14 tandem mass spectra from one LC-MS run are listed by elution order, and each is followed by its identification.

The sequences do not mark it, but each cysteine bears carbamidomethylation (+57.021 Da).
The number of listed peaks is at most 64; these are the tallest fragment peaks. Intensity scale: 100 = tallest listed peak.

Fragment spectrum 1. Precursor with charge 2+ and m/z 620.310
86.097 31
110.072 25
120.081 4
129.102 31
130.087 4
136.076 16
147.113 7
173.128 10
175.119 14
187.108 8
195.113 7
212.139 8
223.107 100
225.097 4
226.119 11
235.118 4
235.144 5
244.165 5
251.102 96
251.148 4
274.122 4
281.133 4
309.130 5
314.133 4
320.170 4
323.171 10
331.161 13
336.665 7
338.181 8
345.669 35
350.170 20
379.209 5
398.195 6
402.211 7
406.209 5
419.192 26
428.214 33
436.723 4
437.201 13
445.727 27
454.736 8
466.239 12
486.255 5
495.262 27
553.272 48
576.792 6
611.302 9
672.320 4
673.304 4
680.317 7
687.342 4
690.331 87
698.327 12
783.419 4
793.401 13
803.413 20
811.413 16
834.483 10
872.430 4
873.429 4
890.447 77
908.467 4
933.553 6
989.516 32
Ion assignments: 86.097 Imm-L/I | 110.072 Imm-H | 120.081 Imm-F | 136.076 Imm-Y | 175.119 y1 | 187.108 VS internal | 223.107 a2 | 225.097 HS internal | 251.102 b2 | 251.148 IH internal | 320.170 SIH-18 internal | 336.665 y6-18^2 | 338.181 SIH internal | 345.669 y6^2 | 350.170 b3 | 379.209 y3 | 402.211 y7^2 | 419.192 b4-18 | 436.723 y8-18^2 | 437.201 b4 | 445.727 y8^2 | 466.239 y4 | 486.255 y9-18^2 | 495.262 y9^2 | 553.272 y5 | 576.792 y10^2 | 611.302 prec-18^2 | 672.320 y6-18 | 673.304 y6-17 | 687.342 b6 | 690.331 y6 | 803.413 y7 | 872.430 y8-18 | 873.429 y8-18 iso1 | 890.447 y8 | 989.516 y9
Peptide call: SYVSIHSSGFR 0.99
Precursor neutral mass: 1238.605 Da

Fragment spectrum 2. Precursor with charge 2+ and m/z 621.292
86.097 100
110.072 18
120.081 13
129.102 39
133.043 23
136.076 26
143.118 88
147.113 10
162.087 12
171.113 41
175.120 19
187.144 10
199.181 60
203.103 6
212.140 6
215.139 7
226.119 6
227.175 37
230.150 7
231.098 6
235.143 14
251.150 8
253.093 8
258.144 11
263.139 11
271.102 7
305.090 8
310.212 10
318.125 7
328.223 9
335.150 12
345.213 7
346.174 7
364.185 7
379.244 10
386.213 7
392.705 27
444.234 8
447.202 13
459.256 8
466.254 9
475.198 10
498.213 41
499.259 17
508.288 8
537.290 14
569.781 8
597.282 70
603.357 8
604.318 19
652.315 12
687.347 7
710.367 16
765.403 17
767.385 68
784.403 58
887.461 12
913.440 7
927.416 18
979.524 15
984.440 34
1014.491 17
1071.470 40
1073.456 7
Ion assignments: 86.097 Imm-L/I | 133.043 Imm-C(cam) | 136.076 Imm-Y | 143.118 a2 | 171.113 b2 | 175.120 y1 | 230.150 a3 | 235.143 VY-28 internal | 258.144 b3 | 263.139 VY internal | 305.090 SGC internal | 318.125 y2-17 | 335.150 y2 | 447.202 a5 | 475.198 b5 | 498.213 y3 | 597.282 y4 | 710.367 y5 | 767.385 y6 | 927.416 y7 | 984.440 y8 | 1071.470 y9
Peptide call: GLSGCGIVYCR 0.99
Precursor neutral mass: 1240.569 Da
Probable co-eluting peptide: LLTEPPMNPTK (2+, m/z 620.83): 147.113 y1 | 227.175 b2 | 328.223 b3 | 345.213 y3 | 459.256 y4 | 687.347 y6 | 784.403 y7 | 913.440 y8 | 1014.491 y9

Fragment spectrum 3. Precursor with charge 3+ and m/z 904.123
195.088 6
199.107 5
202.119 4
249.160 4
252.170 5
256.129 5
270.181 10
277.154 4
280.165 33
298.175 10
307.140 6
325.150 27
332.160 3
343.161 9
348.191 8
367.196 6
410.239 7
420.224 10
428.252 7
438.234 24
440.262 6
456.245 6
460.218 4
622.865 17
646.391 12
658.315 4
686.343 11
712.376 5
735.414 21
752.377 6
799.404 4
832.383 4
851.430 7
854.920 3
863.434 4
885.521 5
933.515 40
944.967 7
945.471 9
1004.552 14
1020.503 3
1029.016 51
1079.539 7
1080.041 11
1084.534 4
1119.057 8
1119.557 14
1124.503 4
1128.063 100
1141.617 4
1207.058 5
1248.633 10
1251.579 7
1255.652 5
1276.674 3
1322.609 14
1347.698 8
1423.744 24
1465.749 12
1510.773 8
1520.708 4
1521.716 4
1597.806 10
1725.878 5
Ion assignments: 195.088 GH internal | 199.107 PT internal | 256.129 b3 | 280.165 PSI-18 internal | 298.175 PSI internal | 325.150 b4-18 | 332.160 PAY internal | 343.161 b4 | 367.196 PTPA internal | 428.252 a5 | 438.234 b5-18 | 440.262 y4 | 456.245 b5 | 460.218 PAYQ internal | 658.315 PTPAYQ internal | 712.376 y15^2 | 735.414 y7 | 799.404 y17^2 | 851.430 y26^3 | 854.920 y18-17^2 | 863.434 y18^2 | 933.515 y9 | 944.967 y19^2 | 945.471 y19^2 iso1 | 1004.552 y10 | 1020.503 y21-17^2 | 1029.016 y21^2 | 1079.539 y22^2 | 1080.041 y22^2 iso1 | 1119.057 y23-18^2 | 1119.557 y23-17^2 | 1128.063 y23^2 | 1141.617 y11 | 1255.652 y13 | 1423.744 y15 | 1510.773 y16 | 1597.806 y17 | 1725.878 y18
Peptide call: SAPSIPTPAYQSSPAGGHAPTPPTPAPR 0.99
Precursor neutral mass: 2709.347 Da

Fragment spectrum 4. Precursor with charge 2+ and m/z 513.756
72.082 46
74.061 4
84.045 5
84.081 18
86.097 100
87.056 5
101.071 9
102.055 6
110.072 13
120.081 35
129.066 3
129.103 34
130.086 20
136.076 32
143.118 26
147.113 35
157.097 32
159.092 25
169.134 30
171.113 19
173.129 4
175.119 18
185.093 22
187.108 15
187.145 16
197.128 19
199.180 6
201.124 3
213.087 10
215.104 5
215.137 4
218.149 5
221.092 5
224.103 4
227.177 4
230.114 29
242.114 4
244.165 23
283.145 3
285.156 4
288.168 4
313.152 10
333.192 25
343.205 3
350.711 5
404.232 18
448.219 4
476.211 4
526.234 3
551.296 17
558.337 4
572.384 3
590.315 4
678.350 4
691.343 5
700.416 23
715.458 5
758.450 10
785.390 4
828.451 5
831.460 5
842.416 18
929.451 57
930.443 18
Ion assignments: 84.081 Imm-K-17 | 120.081 Imm-F | 129.103 y1-18 | 130.086 y1-17 | 136.076 Imm-Y | 147.113 y1 | 157.097 a2 | 159.092 Imm-W | 185.093 b2 | 224.103 b3-18 | 242.114 b3 | 285.156 a4 | 313.152 b4 | 333.192 y2 | 404.232 y3 | 448.219 a5 | 476.211 b5 | 551.296 y4 | 785.390 y6 | 842.416 y7 | 929.451 y8
Peptide call: PSGAYFAWK 0.99
Precursor neutral mass: 1025.497 Da

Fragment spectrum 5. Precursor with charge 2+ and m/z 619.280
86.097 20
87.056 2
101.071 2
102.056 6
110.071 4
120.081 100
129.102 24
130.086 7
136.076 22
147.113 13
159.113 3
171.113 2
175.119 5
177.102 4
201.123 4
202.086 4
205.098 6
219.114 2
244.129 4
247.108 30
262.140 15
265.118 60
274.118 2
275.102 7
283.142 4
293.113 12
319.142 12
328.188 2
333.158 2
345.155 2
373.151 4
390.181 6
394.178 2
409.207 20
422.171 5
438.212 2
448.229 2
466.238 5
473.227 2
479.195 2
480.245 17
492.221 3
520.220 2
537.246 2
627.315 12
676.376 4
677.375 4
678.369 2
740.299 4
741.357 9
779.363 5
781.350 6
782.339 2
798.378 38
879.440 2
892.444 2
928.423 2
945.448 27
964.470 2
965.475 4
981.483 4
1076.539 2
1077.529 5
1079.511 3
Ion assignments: 87.056 Imm-N | 102.056 a1 | 120.081 Imm-F | 129.102 y1-18 | 130.086 y1-17 | 136.076 Imm-Y | 147.113 y1 | 177.102 FG-28 internal | 205.098 FG internal | 219.114 FA internal | 244.129 y2-18 | 262.140 y2 | 265.118 a2 | 275.102 b2-18 | 293.113 b2 | 319.142 FGN internal | 333.158 NFA internal | 390.181 GNFA internal | 409.207 y3 | 422.171 b3-18 | 473.227 y8^2 | 479.195 b4-18 | 480.245 y4 | 627.315 y5 | 740.299 b6-18 | 741.357 y6 | 781.350 y7-17 | 798.378 y7 | 928.423 y8-17 | 945.448 y8
Peptide call: EYFGNFAFDK 0.99
Precursor neutral mass: 1236.545 Da

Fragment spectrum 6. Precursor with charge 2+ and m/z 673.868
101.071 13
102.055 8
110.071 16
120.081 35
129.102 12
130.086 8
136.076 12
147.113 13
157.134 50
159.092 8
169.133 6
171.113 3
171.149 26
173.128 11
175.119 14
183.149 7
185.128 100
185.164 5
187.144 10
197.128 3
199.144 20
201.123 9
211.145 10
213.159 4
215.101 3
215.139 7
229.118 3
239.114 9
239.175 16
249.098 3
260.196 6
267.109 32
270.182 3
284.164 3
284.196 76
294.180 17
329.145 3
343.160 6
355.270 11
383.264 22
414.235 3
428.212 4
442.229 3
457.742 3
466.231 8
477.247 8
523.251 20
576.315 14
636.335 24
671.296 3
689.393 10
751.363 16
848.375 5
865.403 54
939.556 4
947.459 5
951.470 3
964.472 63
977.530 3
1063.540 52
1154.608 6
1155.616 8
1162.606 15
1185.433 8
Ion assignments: 120.081 Imm-F | 129.102 y1-18 | 130.086 y1-17 | 147.113 y1 | 157.134 a2 | 171.113 LG internal | 171.149 VV-28 internal | 185.128 b2 | 185.164 LV-28 internal | 199.144 VV internal | 201.123 DL-28 internal | 213.159 LV internal | 229.118 DL internal | 284.196 b3 | 294.180 y2 | 329.145 VND internal | 343.160 NDL internal | 355.270 a4 | 383.264 b4 | 428.212 VVND internal | 442.229 VNDL internal | 466.231 y4 | 523.251 y5 | 636.335 y6 | 751.363 y7 | 848.375 y8-17 | 865.403 y8 | 964.472 y9 | 1063.540 y10 | 1162.606 y11
Peptide call: ALVVVNDLGGDFK 0.99
Precursor neutral mass: 1345.721 Da

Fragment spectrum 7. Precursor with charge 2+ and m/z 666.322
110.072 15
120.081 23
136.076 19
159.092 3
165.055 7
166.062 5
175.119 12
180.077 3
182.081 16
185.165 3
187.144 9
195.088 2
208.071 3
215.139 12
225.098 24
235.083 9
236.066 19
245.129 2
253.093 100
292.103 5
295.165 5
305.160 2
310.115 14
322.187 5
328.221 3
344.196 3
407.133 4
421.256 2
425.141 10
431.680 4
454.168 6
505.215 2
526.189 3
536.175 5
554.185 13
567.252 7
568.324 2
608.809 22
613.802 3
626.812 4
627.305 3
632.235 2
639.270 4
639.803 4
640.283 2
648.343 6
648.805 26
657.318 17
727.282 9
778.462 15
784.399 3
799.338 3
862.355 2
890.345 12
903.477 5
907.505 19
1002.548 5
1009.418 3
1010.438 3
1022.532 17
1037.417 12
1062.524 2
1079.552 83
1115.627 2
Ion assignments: 110.072 Imm-H | 120.081 Imm-F | 175.119 y1 | 195.088 HG internal | 225.098 a2 | 235.083 b2-18 | 245.129 PF internal | 253.093 b2 | 292.103 b3-18 | 305.160 y2-17 | 310.115 b3 | 322.187 y2 | 344.196 PFV internal | 407.133 b4-18 | 421.256 y3 | 425.141 b4 | 526.189 a5 | 536.175 b5-18 | 554.185 b5 | 568.324 y4 | 608.809 y10^2 | 657.318 prec-18^2 | 778.462 y6 | 907.505 y7 | 1022.532 y8 | 1062.524 y9-17 | 1079.552 y9
Peptide call: DHGDELPFVFR 0.99
Precursor neutral mass: 1330.629 Da

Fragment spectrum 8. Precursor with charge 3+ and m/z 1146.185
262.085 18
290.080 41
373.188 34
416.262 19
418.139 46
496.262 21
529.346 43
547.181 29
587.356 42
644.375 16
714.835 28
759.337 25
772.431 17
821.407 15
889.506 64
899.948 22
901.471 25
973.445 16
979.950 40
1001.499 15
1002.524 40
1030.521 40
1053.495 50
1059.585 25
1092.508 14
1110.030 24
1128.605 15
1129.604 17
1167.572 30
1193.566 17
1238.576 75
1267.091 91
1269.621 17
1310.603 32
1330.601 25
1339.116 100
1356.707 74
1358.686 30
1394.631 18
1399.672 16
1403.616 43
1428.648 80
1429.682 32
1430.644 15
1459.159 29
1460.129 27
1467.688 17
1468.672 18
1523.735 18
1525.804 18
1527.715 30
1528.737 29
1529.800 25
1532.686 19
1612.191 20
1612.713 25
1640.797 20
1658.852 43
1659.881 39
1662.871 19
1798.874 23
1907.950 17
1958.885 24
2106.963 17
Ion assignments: 262.085 CT internal | 290.080 CE internal | 373.188 b3 | 416.262 y3 | 418.139 CEQ internal | 529.346 y4 | 547.181 CEQE internal | 644.375 y5 | 714.835 y11^2 | 759.337 b6 | 772.431 y6 | 899.948 y15^2 | 901.471 y7 | 979.950 y16^2 | 1030.521 y8 | 1053.495 y17^2 | 1110.030 y18^2 | 1167.572 y9 | 1238.576 y20^2 | 1267.091 y21^2 | 1310.603 y22^2 | 1330.601 b12 | 1339.116 y23^2 | 1394.631 y24-18^2 | 1403.616 y24^2 | 1428.648 y11 | 1459.159 y25-17^2 | 1467.688 y25^2 | 1527.715 y12 | 1612.191 y27^2 | 1640.797 y13 | 1798.874 y15 | 1958.885 y16
Peptide call: IVCEQEGSGPCLFCGTLVCTHEEQDILQR at M+1 0.90
Precursor neutral mass: 3435.533 Da (M+1 peak)

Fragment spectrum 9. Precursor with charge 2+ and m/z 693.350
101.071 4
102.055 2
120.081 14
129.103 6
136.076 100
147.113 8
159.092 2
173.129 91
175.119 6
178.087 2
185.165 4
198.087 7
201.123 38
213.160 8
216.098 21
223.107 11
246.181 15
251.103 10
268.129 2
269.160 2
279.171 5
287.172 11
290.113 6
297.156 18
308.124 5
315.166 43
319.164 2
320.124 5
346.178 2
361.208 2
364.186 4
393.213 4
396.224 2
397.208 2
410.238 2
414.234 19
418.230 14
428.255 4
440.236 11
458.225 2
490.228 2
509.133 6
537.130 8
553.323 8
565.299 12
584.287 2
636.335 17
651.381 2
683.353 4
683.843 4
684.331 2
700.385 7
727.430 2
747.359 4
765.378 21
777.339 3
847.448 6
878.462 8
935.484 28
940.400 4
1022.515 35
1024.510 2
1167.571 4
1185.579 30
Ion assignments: 102.055 Imm-E | 120.081 Imm-F | 129.103 y1-18 | 136.076 Imm-Y | 147.113 y1 | 173.129 a2 | 201.123 b2 | 223.107 YS-28 internal | 246.181 y2 | 251.103 YS internal | 290.113 YSG-18 internal | 308.124 YSG internal | 320.124 FGD internal | 346.178 b3-18 | 361.208 y3 | 364.186 b3 | 418.230 y4 | 490.228 b5-18 | 565.299 y5 | 584.287 y11-18^2 | 636.335 y6 | 765.378 y7 | 878.462 y8 | 935.484 y9 | 1022.515 y10 | 1167.571 y11-18 | 1185.579 y11
Peptide call: SIYSGLEAFGDVK 0.99
Precursor neutral mass: 1384.685 Da

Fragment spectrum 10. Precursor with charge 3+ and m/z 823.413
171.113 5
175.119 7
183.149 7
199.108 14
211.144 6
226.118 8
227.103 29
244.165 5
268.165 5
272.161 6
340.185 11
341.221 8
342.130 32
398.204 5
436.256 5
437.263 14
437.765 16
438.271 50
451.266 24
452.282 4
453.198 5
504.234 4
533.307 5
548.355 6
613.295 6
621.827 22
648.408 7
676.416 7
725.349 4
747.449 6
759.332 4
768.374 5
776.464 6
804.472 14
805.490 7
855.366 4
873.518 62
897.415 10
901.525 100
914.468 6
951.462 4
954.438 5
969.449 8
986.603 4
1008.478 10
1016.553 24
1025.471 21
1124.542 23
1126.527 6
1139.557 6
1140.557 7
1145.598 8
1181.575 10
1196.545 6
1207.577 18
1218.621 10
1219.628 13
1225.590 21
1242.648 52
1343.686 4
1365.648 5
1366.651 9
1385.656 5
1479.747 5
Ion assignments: 171.113 b2 | 175.119 y1 | 199.108 TP internal | 226.118 PGA internal | 227.103 PE internal | 244.165 a3 | 272.161 b3 | 342.130 PED internal | 451.266 y8^2 | 504.234 b9-18^2 | 548.355 y4 | 613.295 b11^2 | 621.827 y11^2 | 676.416 y5 | 747.449 y6 | 768.374 b7 | 804.472 y7 | 897.415 b8 | 901.525 y8 | 1016.553 y9 | 1025.471 b9 | 1124.542 b10 | 1140.557 y20-17^2 | 1145.598 y10 | 1207.577 b11-18 | 1225.590 b11 | 1242.648 y11 | 1343.686 y12
Peptide call: GLTMLDHEQVTPEDPGAQFLIR at M+1 0.90
Precursor neutral mass: 2467.217 Da (M+1 peak)

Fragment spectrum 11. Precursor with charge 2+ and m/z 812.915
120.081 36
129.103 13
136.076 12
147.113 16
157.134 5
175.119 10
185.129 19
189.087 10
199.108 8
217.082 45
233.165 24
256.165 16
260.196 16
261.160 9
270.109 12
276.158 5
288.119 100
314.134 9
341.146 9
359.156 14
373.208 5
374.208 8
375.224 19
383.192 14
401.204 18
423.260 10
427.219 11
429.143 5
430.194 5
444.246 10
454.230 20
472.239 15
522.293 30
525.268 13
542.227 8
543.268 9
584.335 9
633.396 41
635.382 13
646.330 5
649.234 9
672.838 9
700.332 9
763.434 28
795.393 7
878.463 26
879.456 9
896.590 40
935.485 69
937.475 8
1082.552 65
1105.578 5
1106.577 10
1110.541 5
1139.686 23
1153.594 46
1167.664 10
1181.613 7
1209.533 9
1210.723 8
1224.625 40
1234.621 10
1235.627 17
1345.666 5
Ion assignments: 120.081 Imm-F | 129.103 y1-18 | 147.113 y1 | 157.134 AL-28 internal | 185.129 AL internal | 189.087 a2 | 217.082 b2 | 233.165 LF-28 internal | 256.165 ALA internal | 261.160 LF internal | 270.109 b3-18 | 276.158 y2 | 288.119 b3 | 373.208 a4 | 375.224 y3 | 383.192 b4-18 | 401.204 b4 | 444.246 a5 | 454.230 b5-18 | 472.239 b5 | 522.293 y4 | 525.268 b6-18 | 635.382 y5 | 763.434 y7 | 878.463 y8 | 935.485 y9 | 1082.552 y10 | 1153.594 y11 | 1224.625 y12
Peptide call: SEALAAFGN[+0.9840]GALFVEK 0.99
Precursor neutral mass: 1623.815 Da

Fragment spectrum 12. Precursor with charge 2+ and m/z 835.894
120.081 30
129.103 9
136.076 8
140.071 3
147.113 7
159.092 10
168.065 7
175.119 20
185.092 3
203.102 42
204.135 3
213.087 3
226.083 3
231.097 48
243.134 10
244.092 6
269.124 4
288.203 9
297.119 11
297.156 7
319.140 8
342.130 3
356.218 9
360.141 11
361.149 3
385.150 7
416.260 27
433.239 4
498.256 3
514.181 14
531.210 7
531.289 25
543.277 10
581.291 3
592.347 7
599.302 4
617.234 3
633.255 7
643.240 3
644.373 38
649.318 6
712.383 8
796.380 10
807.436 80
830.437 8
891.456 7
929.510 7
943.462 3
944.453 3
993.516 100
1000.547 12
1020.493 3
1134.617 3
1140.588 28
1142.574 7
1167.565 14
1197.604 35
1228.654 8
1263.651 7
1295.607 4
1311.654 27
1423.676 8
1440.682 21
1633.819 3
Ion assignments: 120.081 Imm-F | 136.076 Imm-Y | 159.092 Imm-W | 175.119 y1 | 203.102 a2 | 213.087 b2-18 | 226.083 EN-18 internal | 231.097 b2 | 244.092 EN internal | 288.203 y2 | 319.140 NGF internal | 342.130 b3-18 | 360.141 b3 | 416.260 y3 | 514.181 b5-17 | 531.289 y4 | 599.302 y9^2 | 644.373 y5 | 807.436 y6 | 993.516 y7 | 1140.588 y8 | 1197.604 y9 | 1311.654 y10 | 1423.676 y11-17 | 1440.682 y11
Peptide call: TEENGFWYLDQIR 0.99
Precursor neutral mass: 1669.773 Da

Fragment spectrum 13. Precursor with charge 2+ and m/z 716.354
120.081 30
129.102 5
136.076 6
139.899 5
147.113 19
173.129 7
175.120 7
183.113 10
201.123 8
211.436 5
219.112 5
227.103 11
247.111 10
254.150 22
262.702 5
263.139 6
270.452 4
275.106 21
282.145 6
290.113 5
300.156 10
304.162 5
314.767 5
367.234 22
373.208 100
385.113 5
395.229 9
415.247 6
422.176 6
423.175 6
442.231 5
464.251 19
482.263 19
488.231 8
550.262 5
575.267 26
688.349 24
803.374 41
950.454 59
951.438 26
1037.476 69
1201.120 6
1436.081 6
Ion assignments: 120.081 Imm-F | 129.102 y1-18 | 147.113 y1 | 173.129 LS-28 internal | 183.113 LS-18 internal | 201.123 LS internal | 227.103 PE internal | 254.150 a3 | 282.145 b3 | 367.234 a4 | 373.208 y3 | 395.229 b4 | 464.251 b5-18 | 482.263 b5 | 488.231 y4 | 575.267 y5 | 688.349 y6 | 803.374 y7 | 950.454 y8 | 1037.476 y9
Peptide call: [-17.0265]-QGILSFDLSDPEK 0.99
Precursor neutral mass: 1430.693 Da

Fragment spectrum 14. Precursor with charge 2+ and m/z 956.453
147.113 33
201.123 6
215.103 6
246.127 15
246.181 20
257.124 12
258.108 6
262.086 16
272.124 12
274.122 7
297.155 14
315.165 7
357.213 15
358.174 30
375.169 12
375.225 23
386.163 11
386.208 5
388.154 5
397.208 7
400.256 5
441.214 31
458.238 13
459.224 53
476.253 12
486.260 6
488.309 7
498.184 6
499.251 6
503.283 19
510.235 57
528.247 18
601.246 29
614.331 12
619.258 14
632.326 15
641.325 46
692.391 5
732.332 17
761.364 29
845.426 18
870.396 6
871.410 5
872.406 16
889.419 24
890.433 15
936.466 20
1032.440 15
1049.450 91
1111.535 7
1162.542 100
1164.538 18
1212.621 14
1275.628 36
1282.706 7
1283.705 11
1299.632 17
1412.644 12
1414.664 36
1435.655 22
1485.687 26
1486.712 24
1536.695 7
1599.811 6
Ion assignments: 147.113 y1 | 201.123 VT internal | 246.127 CI-28 internal | 246.181 y2 | 258.108 QE internal | 262.086 TC internal | 274.122 CI internal | 357.213 y3-18 | 358.174 b3-17 | 375.169 TCI internal | 375.225 y3 | 458.238 b4-18 | 459.224 b4-17 | 476.253 b4 | 486.260 y4-17 | 503.283 y4 | 619.258 b5-17 | 632.326 y5 | 732.332 b6-17 | 761.364 y6 | 845.426 b7-17 | 871.410 y7-18 | 872.406 y7-17 | 889.419 y7 | 1032.440 y8-17 | 1049.450 y8 | 1162.542 y9 | 1275.628 y10 | 1435.655 y11 | 1536.695 b12
Peptide call: QFVTCILCQEEQEVK at M+1 0.90
Precursor neutral mass: 1910.891 Da (M+1 peak)

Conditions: Material from Homo sapiens was analysed. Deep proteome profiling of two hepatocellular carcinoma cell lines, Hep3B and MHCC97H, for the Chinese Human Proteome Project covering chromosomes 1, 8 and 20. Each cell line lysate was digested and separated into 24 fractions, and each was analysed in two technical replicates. Recorded for this sample: run type: fraction series; strain: Hep3B; material: cells; health: hepatocellular carcinoma; method: Q Exactive, data-dependent LC-MS/MS; fraction: fraction 6. Precursors were fragmented using HCD.